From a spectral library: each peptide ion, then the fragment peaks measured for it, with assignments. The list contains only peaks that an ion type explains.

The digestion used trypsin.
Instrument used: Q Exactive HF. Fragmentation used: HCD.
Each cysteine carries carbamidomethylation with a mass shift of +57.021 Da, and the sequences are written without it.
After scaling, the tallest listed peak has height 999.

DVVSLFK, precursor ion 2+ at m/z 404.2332
```
'187.108': 999 a2
'593.365': 523 y5
'294.181': 214 y2
'494.297': 202 y4
'215.102': 199 b2
'282.181': 108 internal-VSL-H2O
'147.113': 66 y1
'120.081': 62 imm F
'407.268': 49 y3
'129.102': 45 y1-H2O
'300.191': 37 internal-VSL
'575.357': 19 y5-H2O
'130.086': 18 y1-NH3
'276.170': 17 y2-H2O
'201.123': 12 internal-SL
'173.129': 11 internal-SL-CO
```
How sure: confident, 99%

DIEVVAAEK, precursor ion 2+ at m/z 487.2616
```
'201.123': 999 a2
'745.410': 412 y7
'229.118': 261 b2
'616.367': 152 y6
'129.103': 147 y1-H2O
'517.302': 143 y5
'418.230': 125 y4
'147.113': 114 y1
'347.193': 87 y3
'358.160': 86 b3
'276.155': 43 y2
'727.403': 41 y7-H2O
'130.086': 40 y1-NH3
'202.124': 38 a2 M+1
'242.148': 21 internal-VAA
```
How sure: confident, 99%